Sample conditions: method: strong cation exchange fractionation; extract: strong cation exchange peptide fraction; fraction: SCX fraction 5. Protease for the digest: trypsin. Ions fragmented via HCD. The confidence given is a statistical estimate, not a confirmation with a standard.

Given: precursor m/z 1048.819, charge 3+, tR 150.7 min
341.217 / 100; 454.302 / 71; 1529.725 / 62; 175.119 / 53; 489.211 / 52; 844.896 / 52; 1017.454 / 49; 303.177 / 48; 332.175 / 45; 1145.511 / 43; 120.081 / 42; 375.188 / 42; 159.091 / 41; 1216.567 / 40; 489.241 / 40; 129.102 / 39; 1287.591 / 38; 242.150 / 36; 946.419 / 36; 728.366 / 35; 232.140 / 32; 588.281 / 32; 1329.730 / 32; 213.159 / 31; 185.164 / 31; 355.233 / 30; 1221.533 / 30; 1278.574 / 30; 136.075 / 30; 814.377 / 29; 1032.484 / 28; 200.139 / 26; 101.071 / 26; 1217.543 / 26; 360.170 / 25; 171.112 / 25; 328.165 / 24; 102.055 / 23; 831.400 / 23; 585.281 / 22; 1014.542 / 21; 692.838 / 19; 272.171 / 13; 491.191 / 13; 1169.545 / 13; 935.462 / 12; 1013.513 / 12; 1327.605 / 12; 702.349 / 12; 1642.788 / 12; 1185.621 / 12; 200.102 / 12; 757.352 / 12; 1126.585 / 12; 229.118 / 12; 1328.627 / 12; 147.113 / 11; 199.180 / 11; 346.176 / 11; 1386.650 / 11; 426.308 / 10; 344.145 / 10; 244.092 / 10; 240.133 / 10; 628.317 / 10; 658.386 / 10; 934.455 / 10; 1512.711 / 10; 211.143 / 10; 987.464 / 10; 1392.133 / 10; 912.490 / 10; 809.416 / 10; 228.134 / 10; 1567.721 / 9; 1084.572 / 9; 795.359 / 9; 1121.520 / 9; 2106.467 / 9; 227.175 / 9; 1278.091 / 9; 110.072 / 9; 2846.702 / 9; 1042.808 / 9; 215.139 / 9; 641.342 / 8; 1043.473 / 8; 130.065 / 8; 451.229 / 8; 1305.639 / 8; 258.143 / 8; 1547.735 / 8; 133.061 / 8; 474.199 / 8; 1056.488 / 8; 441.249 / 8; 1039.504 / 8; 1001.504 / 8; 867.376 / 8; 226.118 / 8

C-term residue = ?
Arginine, i.e. R.

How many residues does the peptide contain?
30 residues.

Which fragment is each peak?
175.119 = y_1; 232.140 = y_2; 303.177 = y_3; 489.241 = y_5; 702.349 = y_7; 831.400 = y_8; 946.419 = y_9; 1017.454 = y_10; 1145.511 = y_11; 1216.567 = y_12; 1287.591 = y_13; 1386.650 = y_14; 1013.513 = b_9; 1126.585 = b_10; 628.317 = b_11²⁺; 692.838 = b_12²⁺; 728.366 = b_13²⁺; 1512.711 = b_14; 814.377 = b_15²⁺; 1328.627 = b_25²⁺; 1042.808 = prec-H2O³⁺; 242.150 = internal VAA; 244.092 = internal AGD; 101.071 = imm Q; 102.055 = imm E; 110.072 = imm H; 120.081 = imm F

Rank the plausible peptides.
NFSVSHLLDLEEAGDMVAAQADENVGEAGR 0.95

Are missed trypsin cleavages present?
Missed cleavages: none.